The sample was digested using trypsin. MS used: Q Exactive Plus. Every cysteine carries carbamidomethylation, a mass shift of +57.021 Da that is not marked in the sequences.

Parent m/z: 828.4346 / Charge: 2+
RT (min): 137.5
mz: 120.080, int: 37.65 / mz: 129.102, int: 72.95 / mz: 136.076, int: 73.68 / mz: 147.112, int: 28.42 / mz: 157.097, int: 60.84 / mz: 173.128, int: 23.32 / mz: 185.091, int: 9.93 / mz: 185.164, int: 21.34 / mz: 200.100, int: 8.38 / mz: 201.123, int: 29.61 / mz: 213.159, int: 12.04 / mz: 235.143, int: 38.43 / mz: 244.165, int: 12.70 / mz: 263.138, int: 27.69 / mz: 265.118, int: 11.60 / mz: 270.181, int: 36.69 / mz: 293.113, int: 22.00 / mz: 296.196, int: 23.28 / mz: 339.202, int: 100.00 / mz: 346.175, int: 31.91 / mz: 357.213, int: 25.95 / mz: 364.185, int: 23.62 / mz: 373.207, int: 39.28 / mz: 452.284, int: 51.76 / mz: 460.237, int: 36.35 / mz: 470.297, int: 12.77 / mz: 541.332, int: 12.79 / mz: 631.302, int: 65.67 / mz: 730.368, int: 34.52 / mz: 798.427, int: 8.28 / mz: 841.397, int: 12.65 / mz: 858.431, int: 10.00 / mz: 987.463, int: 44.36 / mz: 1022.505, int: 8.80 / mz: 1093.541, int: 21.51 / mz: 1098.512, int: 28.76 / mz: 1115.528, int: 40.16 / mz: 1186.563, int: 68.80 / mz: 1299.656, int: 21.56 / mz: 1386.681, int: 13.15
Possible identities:
  (carb)-ILSLAQEQVGNSPEK (high)
Chemical formula: C70H118N20O26; Calculated mass: 1654.8526 Da; Error: +1.2 ppm; Matched intensity: 71%; Cleavages seen: 12 of 14; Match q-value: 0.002; Stretches of unproven order: G10-N11, P13-E14
Fragment assignments:
a1+	129.102
y1+	147.112
b1+	157.097
int(LS-CO)	173.128
int(SP)	185.091
int(AQ)	200.100
int(LS)	201.123
b2+	270.181
b3-H2O+	339.202
b3+	357.213
y3+	373.207
b4-H2O+	452.284
y4+	460.237
b4+	470.297
b5+	541.332
y6+	631.302
y7+	730.368
b7+	798.427
y8-NH3+	841.397
y8+	858.431
y9+	987.463
y10-NH3+	1098.512
y10+	1115.528
y11+	1186.563
y12+	1299.656
y13+	1386.681